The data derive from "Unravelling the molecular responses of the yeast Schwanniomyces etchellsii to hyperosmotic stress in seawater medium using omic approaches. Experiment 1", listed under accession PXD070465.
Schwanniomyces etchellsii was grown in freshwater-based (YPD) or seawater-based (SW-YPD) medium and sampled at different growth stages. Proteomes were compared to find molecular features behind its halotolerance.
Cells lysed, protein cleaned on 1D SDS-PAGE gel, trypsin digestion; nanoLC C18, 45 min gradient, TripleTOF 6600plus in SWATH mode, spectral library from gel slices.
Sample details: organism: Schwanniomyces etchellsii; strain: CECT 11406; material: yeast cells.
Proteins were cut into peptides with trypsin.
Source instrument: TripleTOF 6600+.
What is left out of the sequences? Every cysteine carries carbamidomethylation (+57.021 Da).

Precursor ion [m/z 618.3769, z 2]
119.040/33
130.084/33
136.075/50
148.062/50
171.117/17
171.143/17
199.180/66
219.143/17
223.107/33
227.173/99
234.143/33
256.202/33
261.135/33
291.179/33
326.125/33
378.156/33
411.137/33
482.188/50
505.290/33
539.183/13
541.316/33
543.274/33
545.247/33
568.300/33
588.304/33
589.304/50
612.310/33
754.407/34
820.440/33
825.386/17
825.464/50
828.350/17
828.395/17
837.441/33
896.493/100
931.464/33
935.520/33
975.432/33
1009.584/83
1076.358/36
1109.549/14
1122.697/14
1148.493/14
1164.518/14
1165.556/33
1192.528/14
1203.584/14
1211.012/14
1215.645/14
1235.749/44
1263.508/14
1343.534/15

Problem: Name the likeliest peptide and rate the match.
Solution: {"LLLAANVHLGSK": "99%"}

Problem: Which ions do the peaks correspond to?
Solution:
234.143 → y2
541.316 → y5
754.407 → y7
825.464 → y8
896.493 → y9
1009.584 → y10
505.290 → y10 2+
227.173 → b2
130.084 → y1-NH3
199.180 → a2
1235.749 → parent

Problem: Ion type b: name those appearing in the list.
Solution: b2.

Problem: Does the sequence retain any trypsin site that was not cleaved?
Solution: No.

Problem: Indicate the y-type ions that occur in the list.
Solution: y2, y5, y7, y8, y9 and y10.